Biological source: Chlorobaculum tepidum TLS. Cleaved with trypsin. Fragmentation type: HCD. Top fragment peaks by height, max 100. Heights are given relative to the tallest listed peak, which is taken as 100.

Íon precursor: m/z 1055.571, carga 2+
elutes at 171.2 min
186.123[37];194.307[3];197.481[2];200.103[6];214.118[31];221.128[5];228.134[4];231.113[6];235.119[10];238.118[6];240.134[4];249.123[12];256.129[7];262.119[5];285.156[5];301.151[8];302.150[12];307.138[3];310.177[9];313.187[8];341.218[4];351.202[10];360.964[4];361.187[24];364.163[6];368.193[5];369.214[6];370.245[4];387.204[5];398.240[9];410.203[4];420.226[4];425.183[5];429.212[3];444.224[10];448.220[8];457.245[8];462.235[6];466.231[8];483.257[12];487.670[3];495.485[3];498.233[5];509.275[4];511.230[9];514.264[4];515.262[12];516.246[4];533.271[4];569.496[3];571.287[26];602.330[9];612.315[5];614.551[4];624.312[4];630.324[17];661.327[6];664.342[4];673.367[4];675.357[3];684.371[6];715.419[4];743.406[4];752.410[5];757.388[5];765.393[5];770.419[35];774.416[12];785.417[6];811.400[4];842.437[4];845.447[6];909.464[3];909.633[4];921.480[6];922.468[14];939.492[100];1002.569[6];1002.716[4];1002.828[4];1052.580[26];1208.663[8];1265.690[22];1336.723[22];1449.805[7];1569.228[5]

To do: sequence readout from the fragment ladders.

Neutral precursor mass: 2109.127 Da, from m/z 1055.571 at charge 2+.

y series from the C-terminal end, starting value H2O + H+ (19.018):
y2 310.177: +291.159 = perhaps K + Y (order unknown)
y3 457.245: +147.068 = F
y4 571.287: +114.042 = N
y5 684.371: +113.084 = L/I
y6 785.417: +101.046 = T
y7 842.437: +57.020 = G
y8 939.492: +97.055 = P
y9 1052.580: +113.088 = L/I
y(n) 1208.663: +156.083 = perhaps R, or G + V (order unknown)
y(n) 1265.690: +57.027 = G
y(n) 1336.723: +71.033 = A
y(n) 1449.805: +113.082 = L/I
The whole peptide (MH+) lies 660.33 above the last y ion, matching an unassigned stretch

b-ion ladder, read starting at the N-terminus, from a single proton (1.007):
b2 214.118: +213.111 = perhaps G + R, or N + V (order unknown)
b3 361.187: +147.069 = F
b4 462.235: +101.048 = T
b5 533.271: +71.036 = A
b6 661.327: +128.056 = Q
b7 774.416: +113.089 = L/I
b8 845.447: +71.031 = A

That gives [gap 213.111]FTAQLAG[gap 156.083]LPGTLNF[gap 291.159]; these steps do not settle the rest. L = Leu or Ile.

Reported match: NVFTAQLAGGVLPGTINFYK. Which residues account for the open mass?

The gap of 213.111 is NV, calculated 213.111.
The gap of 156.083 is GV, calculated 156.090.
The gap of 291.159 is YK, calculated 291.158.
The whole peptide comes to 2109.126 Da, against 2109.127 measured.

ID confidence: 99%
Annotated peaks: a2 at 186.123, AQ internal at 200.103, b2 at 214.118, FT-CO internal at 221.128, IN internal at 228.134, FT-H2O internal at 231.113, PGT-H2O internal at 238.118, FT internal at 249.123, PGT internal at 256.129, NF internal at 262.119, AGGV internal at 285.156, TAQ internal at 301.151, y2 at 310.177, AQL internal at 313.187, b3 at 361.187, LPGT internal at 369.214, NFY internal at 425.183, b4-H2O at 444.224, FTAQ internal at 448.220, y3 at 457.245, b4 at 462.235, PGTIN internal at 483.257, b5-H2O at 515.262, b5-NH3 at 516.246, b5 at 533.271, y4 at 571.287, PGTINF internal at 630.324, b6 at 661.327, y5 at 684.371, b7-NH3 at 757.388, b7 at 774.416, y6 at 785.417, y7 at 842.437, b8 at 845.447, y8-H2O at 921.480, y8-NH3 at 922.468, y8 at 939.492, y9 at 1052.580, y11 at 1208.663, y12 at 1265.690, y13 at 1336.723, y14 at 1449.805